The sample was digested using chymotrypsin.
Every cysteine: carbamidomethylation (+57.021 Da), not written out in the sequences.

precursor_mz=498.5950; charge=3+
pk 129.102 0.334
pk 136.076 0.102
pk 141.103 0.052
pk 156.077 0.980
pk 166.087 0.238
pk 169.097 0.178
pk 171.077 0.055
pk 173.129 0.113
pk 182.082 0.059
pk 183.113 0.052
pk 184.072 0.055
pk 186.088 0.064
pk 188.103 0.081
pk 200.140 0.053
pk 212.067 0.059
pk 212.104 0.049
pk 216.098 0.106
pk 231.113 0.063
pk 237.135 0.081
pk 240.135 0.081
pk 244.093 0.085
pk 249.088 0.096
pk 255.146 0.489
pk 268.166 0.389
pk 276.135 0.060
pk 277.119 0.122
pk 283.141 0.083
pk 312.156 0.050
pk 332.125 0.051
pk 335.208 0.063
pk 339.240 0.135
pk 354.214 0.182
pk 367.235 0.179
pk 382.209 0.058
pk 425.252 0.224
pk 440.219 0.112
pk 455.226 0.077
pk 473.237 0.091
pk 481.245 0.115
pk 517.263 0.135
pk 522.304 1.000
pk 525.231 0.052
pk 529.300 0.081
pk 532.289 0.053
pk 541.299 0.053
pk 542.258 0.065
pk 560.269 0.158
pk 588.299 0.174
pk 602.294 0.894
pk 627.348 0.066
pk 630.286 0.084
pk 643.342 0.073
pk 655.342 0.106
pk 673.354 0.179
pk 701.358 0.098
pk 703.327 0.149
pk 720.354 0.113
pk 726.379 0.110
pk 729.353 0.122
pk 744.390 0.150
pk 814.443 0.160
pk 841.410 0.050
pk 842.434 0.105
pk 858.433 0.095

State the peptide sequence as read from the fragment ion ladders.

The precursor is at m/z 498.5950, its charge is 3+, and its neutral mass is 1492.763 Da.

y series, reading in from the C-terminus, initial value water plus a proton (19.018):
y1 156.077: +137.059 = H
y2 255.146: +99.069 = V
y3 354.214: +99.068 = V
y4 425.252: +71.038 = A
y5 522.304: +97.052 = P
From the final y ion to the full peptide (MH+): 971.47 = a gap, left open

b ions read from the N-terminal end; the starting point is a proton (1.007):
b2 216.098: +215.091 = possibly N + T, or Q + S
b4 473.237: +257.139 = possibly E + K, or R + T
b5 560.269: +87.032 = S
b6 673.354: +113.085 = L/I
b7 744.390: +71.036 = A
b8 858.433: +114.043 = N

Between the cleavages of b 858.433 and y 522.304, by the precursor mass: 114.04 = N

Combined: [gap 215.091][gap 257.139]SLANNPAVVH. These steps give only the mass of each gap. L is written for L/I.

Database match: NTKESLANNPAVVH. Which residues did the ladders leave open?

- NT: calculated 215.091, observed 215.091
- KE: calculated 257.138, observed 257.139
The peptide's calculated mass is 1492.763 Da.

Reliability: 0.99
Fragment ions:
| m/z | ion |
|---|---|
| 156.077 | y1 |
| 255.146 | y2 |
| 354.214 | y3 |
| 425.252 | y4 |
| 522.304 | y5 |
| 216.098 | b2 |
| 473.237 | b4 |
| 560.269 | b5 |
| 673.354 | b6 |
| 744.390 | b7 |
| 858.433 | b8 |
| 237.135 | y2-H2O |
| 455.226 | b4-H2O |
| 542.258 | b5-H2O |
| 655.342 | b6-H2O |
| 726.379 | b7-H2O |
| 841.410 | b8-NH3 |
| 188.103 | a2 |
| 141.103 | internal-PA-CO |
| 169.097 | internal-PA |
| 186.088 | internal-AN |
| 212.104 | internal-NP |
| 268.166 | internal-PAV |
| 283.141 | internal-NPA |
| 367.235 | internal-PAVV |
| 382.209 | internal-NPAV |